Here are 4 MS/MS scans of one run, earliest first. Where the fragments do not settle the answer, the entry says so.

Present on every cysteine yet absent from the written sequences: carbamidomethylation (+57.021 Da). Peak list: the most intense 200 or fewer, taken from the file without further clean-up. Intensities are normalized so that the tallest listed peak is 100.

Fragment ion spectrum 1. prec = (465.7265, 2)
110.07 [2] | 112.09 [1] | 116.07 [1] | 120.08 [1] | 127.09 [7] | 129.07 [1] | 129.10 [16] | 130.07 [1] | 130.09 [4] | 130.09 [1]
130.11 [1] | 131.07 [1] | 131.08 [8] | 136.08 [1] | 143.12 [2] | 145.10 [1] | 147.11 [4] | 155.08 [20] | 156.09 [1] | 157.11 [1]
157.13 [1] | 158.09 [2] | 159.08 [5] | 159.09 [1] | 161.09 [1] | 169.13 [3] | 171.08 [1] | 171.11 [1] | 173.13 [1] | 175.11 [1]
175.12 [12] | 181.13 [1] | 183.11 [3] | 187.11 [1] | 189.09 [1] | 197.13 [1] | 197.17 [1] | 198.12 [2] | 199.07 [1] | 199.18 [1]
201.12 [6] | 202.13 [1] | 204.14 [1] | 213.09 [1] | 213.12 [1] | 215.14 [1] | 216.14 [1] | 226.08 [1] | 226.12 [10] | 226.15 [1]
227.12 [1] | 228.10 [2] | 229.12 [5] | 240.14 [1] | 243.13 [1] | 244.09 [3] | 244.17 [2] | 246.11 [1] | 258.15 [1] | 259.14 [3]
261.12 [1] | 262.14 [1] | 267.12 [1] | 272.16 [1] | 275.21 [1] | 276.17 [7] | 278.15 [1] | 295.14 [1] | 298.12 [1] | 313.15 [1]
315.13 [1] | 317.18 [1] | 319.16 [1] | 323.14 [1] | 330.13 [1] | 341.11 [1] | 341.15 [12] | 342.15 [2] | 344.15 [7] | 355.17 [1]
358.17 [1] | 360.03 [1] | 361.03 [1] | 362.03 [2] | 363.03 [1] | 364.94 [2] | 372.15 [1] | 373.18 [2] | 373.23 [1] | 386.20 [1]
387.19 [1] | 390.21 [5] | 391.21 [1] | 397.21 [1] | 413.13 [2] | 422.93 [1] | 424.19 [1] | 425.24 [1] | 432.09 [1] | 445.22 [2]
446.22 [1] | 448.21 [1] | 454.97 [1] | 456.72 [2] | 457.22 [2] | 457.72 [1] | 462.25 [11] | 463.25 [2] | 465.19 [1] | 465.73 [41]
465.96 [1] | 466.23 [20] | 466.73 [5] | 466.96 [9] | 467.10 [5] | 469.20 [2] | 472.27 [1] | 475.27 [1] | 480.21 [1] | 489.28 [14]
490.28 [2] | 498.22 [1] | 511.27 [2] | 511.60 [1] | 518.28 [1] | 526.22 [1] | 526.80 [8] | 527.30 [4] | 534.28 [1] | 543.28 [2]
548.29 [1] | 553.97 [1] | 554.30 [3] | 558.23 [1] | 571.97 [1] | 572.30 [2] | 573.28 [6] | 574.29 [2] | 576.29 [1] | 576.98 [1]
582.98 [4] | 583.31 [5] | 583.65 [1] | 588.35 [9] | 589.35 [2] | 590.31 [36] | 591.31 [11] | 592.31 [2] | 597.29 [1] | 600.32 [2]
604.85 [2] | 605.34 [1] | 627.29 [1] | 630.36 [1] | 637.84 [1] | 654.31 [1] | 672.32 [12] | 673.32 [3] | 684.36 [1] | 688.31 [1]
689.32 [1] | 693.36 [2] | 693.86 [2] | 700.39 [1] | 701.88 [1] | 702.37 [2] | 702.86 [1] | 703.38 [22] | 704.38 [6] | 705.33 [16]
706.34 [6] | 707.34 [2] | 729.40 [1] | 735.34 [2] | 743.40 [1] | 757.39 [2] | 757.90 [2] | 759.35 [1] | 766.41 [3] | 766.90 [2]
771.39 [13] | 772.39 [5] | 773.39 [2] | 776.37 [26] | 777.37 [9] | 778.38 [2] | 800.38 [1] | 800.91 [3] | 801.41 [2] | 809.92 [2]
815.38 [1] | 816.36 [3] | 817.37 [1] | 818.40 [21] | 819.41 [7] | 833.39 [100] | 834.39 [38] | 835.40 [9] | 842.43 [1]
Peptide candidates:
#1 PGADQWTR (very high, 99%)
Modifications: none; Elemental formula: C40H59N13O13; Error: +3.1 ppm; Cleavages seen: 7 of 7; Protein match: Kelch-like protein 34 (KLHL34, Q8N239); Measured neutral mass: 929.438 Da
Peak annotations: 112.09 immonium R-NH3, 127.09 a2, 129.07 int. GA, 155.08 b2, 156.09 b2 isotope, 158.09 y1-NH3, 159.09 immonium W, 175.12 y1, 198.12 a3, 226.12 b3, 227.12 b3 isotope, 244.09 int. DQ, 259.14 y2-NH3, 276.17 y2, 313.15 a4, 323.14 b4-H2O, 341.15 b4, 342.15 b4 isotope, 445.22 y3-NH3, 456.72 precursor-H2O++, 457.22 precursor-NH3++, 462.25 y3, 463.25 y3 isotope, 465.73 precursor++, 466.23 precursor++ isotope, 466.73 precursor++ 2nd isotope, 469.20 b5, 572.30 y4-H2O, 573.28 y4-NH3, 574.29 y4-NH3 isotope, 590.31 y4, 591.31 y4 isotope, 592.31 y4 2nd isotope, 688.31 y5-NH3, 705.33 y5, 706.34 y5 isotope, 707.34 y5 2nd isotope, 759.35 y6-NH3, 776.37 y6, 777.37 y6 isotope, 778.38 y6 2nd isotope, 815.38 y7-H2O, 816.36 y7-NH3, 817.37 y7-NH3 isotope, 833.39 y7, 834.39 y7 isotope, 835.40 y7 2nd isotope

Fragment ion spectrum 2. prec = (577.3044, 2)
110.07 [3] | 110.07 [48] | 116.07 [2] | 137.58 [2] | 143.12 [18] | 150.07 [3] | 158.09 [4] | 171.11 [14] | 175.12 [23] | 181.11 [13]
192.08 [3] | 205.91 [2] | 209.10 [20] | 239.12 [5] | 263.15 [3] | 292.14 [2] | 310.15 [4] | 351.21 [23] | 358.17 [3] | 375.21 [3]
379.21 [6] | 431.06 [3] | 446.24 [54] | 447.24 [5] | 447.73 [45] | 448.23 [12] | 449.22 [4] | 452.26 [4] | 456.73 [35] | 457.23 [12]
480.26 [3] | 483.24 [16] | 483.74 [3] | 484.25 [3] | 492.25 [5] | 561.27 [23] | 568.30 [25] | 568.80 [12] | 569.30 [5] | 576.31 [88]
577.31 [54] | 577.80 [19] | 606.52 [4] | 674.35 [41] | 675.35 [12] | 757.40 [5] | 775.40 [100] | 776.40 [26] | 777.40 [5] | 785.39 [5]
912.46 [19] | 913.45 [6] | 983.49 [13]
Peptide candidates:
#1 GLAHTLDAAER (very high, 99%)
Modifications: none; Elemental formula: C48H80N16O17; Error: +4.8 ppm; Cleavages seen: 7 of 10; Protein match: Kelch-like protein 34 (KLHL34, Q8N239); Measured neutral mass: 1152.594 Da
Peak annotations: 110.07 immonium H, 143.12 a2, 158.09 y1-NH3, 171.11 b2, 175.12 y1, 181.11 int. AH-CO, 209.10 int. AH, 239.12 int. HT, 292.14 int. AHT-H2O, 310.15 int. AHT, 351.21 a4, 358.17 y3-NH3, 379.21 b4, 446.24 y4, 447.24 y4 isotope, 447.73 y8-H2O++, 448.23 y8-H2O++ isotope, 452.26 a5, 456.73 y8++, 457.23 y8++ isotope, 480.26 b5, 483.24 y9-H2O++, 483.74 y9-H2O++ isotope, 484.25 y9-H2O++ 2nd isotope, 492.25 y9++, 561.27 y5, 568.30 precursor-H2O++, 568.80 precursor-H2O++ isotope, 569.30 precursor-H2O++ 2nd isotope, 577.31 precursor++, 674.35 y6, 775.40 y7, 776.40 y7 isotope, 912.46 y8, 983.49 y9

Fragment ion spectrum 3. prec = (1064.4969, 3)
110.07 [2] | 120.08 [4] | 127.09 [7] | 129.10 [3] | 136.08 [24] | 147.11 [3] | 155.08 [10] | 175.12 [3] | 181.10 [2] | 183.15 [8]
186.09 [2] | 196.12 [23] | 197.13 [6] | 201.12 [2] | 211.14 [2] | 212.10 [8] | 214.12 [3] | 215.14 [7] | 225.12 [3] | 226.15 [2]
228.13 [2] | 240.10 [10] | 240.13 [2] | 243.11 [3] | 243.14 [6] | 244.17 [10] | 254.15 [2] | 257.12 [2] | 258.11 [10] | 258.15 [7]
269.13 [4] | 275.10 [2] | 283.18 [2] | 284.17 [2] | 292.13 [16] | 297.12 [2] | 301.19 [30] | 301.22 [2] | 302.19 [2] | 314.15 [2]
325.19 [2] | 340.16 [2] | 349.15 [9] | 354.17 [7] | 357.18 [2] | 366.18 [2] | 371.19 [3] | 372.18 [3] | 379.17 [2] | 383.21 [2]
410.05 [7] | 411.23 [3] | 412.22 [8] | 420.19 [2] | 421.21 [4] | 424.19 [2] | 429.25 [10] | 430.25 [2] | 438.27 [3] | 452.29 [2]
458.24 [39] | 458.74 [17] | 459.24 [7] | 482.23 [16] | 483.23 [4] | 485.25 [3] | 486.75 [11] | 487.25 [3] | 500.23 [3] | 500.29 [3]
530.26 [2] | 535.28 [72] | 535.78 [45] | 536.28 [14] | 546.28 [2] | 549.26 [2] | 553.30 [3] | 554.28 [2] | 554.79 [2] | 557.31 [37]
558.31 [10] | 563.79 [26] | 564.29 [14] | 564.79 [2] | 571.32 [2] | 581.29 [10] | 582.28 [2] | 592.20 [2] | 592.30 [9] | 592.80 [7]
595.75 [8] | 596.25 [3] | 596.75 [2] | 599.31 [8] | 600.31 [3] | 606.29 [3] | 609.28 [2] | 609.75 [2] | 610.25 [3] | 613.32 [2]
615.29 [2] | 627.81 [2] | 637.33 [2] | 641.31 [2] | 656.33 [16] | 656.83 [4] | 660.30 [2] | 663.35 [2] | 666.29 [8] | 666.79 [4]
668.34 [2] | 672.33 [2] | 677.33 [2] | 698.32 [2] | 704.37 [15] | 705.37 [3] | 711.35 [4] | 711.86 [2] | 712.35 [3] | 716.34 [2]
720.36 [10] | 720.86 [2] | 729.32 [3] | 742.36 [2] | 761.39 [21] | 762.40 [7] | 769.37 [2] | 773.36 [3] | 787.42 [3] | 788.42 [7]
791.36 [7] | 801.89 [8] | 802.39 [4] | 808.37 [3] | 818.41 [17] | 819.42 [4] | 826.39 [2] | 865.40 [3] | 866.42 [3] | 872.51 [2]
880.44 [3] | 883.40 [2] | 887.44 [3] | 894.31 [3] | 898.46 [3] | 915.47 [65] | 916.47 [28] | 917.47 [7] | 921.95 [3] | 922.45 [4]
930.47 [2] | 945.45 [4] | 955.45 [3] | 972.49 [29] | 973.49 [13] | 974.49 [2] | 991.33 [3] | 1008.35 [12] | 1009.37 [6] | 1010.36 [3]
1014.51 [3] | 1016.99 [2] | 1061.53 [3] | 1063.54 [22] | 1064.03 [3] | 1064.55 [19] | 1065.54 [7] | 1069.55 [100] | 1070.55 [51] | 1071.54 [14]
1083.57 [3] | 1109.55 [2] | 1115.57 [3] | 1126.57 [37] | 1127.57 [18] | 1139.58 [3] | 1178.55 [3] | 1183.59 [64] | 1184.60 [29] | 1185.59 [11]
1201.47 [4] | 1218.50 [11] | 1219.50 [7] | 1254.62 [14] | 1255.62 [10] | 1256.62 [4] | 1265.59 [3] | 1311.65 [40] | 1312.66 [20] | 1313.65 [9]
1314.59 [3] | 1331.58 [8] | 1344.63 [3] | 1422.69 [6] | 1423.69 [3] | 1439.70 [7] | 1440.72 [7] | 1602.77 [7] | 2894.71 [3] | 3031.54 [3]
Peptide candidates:
#1 [Acetyl]-GPGSGGPGPRVYFQSPPGAAGEGPGGADDEGPVR (low, 60%)
#2 LQNPSESSEPIPLESREEYMNGMNRQR (very low, 15%)
#3 something else (very low, 25%)
Different peptides fit this precursor.
Measured neutral mass: 3190.469 Da
Peak annotations (first sequence): 120.08 immonium F, 136.08 immonium Y, 175.12 y1, 411.23 y4-NH3, 557.31 y5, 558.31 y5 isotope, 627.81 b13-NH3++, 672.33 y6

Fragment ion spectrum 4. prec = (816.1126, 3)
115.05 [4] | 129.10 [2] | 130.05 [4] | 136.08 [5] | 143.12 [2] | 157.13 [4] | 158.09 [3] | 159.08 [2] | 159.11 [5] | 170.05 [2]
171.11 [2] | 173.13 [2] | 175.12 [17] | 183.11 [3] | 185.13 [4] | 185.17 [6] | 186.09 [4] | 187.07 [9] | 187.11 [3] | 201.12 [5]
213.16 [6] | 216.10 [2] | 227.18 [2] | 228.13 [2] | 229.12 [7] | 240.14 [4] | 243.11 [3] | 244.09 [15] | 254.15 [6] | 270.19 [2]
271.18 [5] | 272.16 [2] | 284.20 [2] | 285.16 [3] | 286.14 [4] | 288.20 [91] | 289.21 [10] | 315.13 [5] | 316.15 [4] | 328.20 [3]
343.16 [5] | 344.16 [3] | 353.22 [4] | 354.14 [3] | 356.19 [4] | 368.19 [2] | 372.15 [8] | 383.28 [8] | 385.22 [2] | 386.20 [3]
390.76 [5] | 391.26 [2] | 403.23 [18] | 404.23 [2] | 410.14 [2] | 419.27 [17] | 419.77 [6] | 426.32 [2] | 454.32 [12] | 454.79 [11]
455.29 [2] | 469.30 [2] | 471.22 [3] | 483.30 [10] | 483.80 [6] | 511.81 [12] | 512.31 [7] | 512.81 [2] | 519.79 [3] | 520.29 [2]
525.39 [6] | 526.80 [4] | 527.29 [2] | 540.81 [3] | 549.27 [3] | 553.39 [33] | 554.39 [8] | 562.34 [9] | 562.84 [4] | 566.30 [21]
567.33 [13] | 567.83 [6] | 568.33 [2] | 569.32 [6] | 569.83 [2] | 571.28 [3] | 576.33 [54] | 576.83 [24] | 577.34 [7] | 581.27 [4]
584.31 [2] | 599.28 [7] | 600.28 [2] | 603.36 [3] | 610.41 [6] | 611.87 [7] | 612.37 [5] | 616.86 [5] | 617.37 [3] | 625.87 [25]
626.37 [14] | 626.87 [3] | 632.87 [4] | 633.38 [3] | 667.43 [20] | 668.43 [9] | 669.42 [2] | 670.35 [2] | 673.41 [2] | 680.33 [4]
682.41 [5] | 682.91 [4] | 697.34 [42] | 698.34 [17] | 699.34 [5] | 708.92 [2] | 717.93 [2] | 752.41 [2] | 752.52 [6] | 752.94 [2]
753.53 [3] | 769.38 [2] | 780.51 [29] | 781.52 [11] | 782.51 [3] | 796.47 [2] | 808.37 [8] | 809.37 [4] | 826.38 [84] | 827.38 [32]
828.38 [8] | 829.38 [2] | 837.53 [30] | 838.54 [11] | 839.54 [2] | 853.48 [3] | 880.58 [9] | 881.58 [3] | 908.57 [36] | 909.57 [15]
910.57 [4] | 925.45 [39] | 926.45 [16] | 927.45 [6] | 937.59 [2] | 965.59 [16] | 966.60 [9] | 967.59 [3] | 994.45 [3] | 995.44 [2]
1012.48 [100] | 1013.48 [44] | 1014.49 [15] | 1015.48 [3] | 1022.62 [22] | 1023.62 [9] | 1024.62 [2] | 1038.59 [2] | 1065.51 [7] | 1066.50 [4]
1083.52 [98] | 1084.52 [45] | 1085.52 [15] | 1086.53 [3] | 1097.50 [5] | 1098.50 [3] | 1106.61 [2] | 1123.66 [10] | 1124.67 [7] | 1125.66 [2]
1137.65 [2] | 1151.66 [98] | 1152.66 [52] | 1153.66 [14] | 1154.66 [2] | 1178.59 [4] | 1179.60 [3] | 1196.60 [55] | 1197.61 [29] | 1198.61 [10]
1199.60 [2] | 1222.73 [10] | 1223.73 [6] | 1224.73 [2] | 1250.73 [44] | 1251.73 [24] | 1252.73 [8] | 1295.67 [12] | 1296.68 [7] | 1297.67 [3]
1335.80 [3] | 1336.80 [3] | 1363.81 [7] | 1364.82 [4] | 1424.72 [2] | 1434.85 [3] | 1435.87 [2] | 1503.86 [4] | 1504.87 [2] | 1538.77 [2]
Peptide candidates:
#1 RLLAVGGLGAGGEVLASVEMYDLR (very high, 99%)
Modifications: none; Elemental formula: C107H180N30O33S; Error: +4.5 ppm; Cleavages seen: 22 of 23; Protein match: Kelch-like protein 34 (KLHL34, Q8N239); Measured neutral mass: 2445.316 Da
Peak annotations: 115.05 int. GG, 136.08 immonium Y, 143.12 int. AV-CO, 157.13 int. LA-CO, 158.09 y1-NH3, 159.08 int. AS, 159.11 int. SV-CO, 171.11 int. AV, 175.12 y1, 185.13 int. LA, 185.17 int. VL-CO, 186.09 int. GAG, 187.07 int. GE, 187.11 int. SV, 201.12 int. EV-CO, 213.16 int. VL, 227.18 int. LL, 228.13 int. AVG, 229.12 int. EV, 243.11 int. GAGG, 244.09 int. GGE, 270.19 b2, 271.18 y2-NH3, 284.20 int. LAV, 285.16 int. AVGG, 286.14 int. GEV, 288.20 y2, 289.21 y2 isotope, 315.13 int. AGGE, 316.15 int. SVE, 343.16 int. GGEV, 383.28 b3, 385.22 y3-H2O, 386.20 y3-NH3, 390.76 b8++, 391.26 b8++ isotope, 403.23 y3, 404.23 y3 isotope, 410.14 int. MYD, 419.27 b9++, 419.77 b9++ isotope, 426.32 a4, 454.32 b4, 454.79 b10++, 455.29 b10++ isotope, 483.30 b11++, 483.80 b11++ isotope, 511.81 b12++, 512.31 b12++ isotope, 512.81 b12++ 2nd isotope, 525.39 a5, 549.27 y4-NH3, 553.39 b5, 554.39 b5 isotope, 566.30 y4, 567.33 b13-H2O++, 567.83 b13-H2O++ isotope, 568.33 b13-H2O++ 2nd isotope, 576.33 b13++, 576.83 b13++ isotope, 577.34 b13++ 2nd isotope, 610.41 b6, 616.86 b14-H2O++, 617.37 b14-H2O++ isotope, 625.87 b14++, 626.37 b14++ isotope, 626.87 b14++ 2nd isotope, 667.43 b7, 668.43 b7 isotope, 669.42 b7 2nd isotope, 673.41 b15-H2O++, 682.41 b15++, 682.91 b15++ isotope, 697.34 y5, 698.34 y5 isotope, 699.34 y5 2nd isotope, 708.92 b16-H2O++, 717.93 b16++, 752.52 a8, 780.51 b8, 781.52 b8 isotope, 782.51 b8 2nd isotope, 808.37 y6-H2O, 809.37 y6-H2O isotope, 826.38 y6, 827.38 y6 isotope, 828.38 y6 2nd isotope, 829.38 y6 3rd isotope, 837.53 b9, 838.54 b9 isotope, 839.54 b9 2nd isotope, 880.58 a10, 881.58 a10 isotope, 908.57 b10, 909.57 b10 isotope, 910.57 b10 2nd isotope, 925.45 y7, 926.45 y7 isotope, 927.45 y7 2nd isotope, 937.59 a11, 965.59 b11, 966.60 b11 isotope, 1012.48 y8, 1013.48 y8 isotope, 1014.49 y8 2nd isotope, 1022.62 b12, 1023.62 b12 isotope, 1024.62 b12 2nd isotope, 1065.51 y9-H2O, 1066.50 y9-NH3, 1083.52 y9, 1084.52 y9 isotope, 1085.52 y9 2nd isotope, 1086.53 y9 3rd isotope, 1123.66 a13, 1124.67 a13 isotope, 1151.66 b13, 1152.66 b13 isotope, 1153.66 b13 2nd isotope, 1154.66 b13 3rd isotope, 1178.59 y10-H2O, 1179.60 y10-H2O isotope, 1196.60 y10, 1197.61 y10 isotope, 1198.61 y10 2nd isotope, 1199.60 y10 3rd isotope, 1222.73 a14, 1223.73 a14 isotope, 1224.73 a14 2nd isotope, 1250.73 b14, 1251.73 b14 isotope, 1252.73 b14 2nd isotope, 1295.67 y11, 1296.68 y11 isotope, 1297.67 y11 2nd isotope, 1363.81 b15, 1364.82 b15 isotope, 1424.72 y12, 1434.85 b16, 1538.77 y14

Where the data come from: Material from Homo sapiens was analysed. Fragmentation was carried out by HCD.